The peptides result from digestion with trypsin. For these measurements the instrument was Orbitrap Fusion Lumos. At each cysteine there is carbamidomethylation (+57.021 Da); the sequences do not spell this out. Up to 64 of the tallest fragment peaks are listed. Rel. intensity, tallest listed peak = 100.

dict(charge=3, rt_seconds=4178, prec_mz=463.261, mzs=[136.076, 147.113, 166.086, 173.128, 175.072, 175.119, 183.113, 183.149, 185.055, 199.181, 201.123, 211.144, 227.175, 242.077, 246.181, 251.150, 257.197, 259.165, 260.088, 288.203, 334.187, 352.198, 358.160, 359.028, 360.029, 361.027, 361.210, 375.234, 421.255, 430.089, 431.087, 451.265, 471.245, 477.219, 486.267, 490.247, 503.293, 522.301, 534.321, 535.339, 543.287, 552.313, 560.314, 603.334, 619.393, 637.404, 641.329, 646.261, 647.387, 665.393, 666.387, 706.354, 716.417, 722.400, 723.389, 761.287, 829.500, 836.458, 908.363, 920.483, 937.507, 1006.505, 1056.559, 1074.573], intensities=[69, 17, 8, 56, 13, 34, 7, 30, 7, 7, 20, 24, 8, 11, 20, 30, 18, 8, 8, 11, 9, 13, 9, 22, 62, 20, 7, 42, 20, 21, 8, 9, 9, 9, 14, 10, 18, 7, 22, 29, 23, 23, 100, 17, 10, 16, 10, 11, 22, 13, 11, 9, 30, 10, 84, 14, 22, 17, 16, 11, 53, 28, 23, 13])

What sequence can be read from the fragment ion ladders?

At charge 3+, a precursor m/z of 463.261 gives a neutral mass of 1386.761 Da.

y series, read from the C-terminus, beginning at water plus a proton (19.018):
y1 175.119: +156.101 = R
y2 288.203: +113.084 = L/I
y3 375.234: +87.031 = S
y4 503.293: +128.059 = Q
y5 560.314: +57.021 = G
y7 836.458: +276.144 = perhaps L/I + Y (order unknown)
y8 937.507: +101.049 = T
y9 1074.573: +137.066 = H
Taking the last y ion from MH+ leaves 313.20 = residues not identified by this step

Take a proton (1.007) as the start and read the b series from the N-terminus:
b2 201.123: +200.116 = perhaps L/I + S, or T + V (order unknown)
b4 451.265: +250.142 = perhaps H + L/I (order unknown)
b5 552.313: +101.048 = T
b6 665.393: +113.080 = L/I

Joining the ladders at b 201.123 and y 1074.573: 113.08 = L/I
Joining the ladders at b 665.393 and y 560.314: 163.07 = Y

The steps fix [gap 200.116]LHTLYGQSLR, where a mass stands for residues that they leave open. L = Leu or Ile.

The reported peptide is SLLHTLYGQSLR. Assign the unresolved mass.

200.116: SL, 200.116 by calculation
The whole peptide comes to 1386.762 Da, against 1386.761 measured.

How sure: confident, 99%
Matched peaks: 175.119 -> y1, 288.203 -> y2, 375.234 -> y3, 503.293 -> y4, 560.314 -> y5, 836.458 -> y7, 937.507 -> y8, 1074.573 -> y9, 201.123 -> b2, 451.265 -> b4, 552.313 -> b5, 665.393 -> b6, 486.267 -> y4-NH3, 543.287 -> y5-NH3, 706.354 -> y6-NH3, 920.483 -> y8-NH3, 1056.559 -> y9-H2O, 183.113 -> b2-H2O, 647.387 -> b6-H2O, 173.128 -> a2, 637.404 -> a6, 199.181 -> LL-CO internal, 227.175 -> LL internal, 251.150 -> LH internal, 334.187 -> LHT-H2O internal, 352.198 -> LHT internal, 136.076 -> immonium Y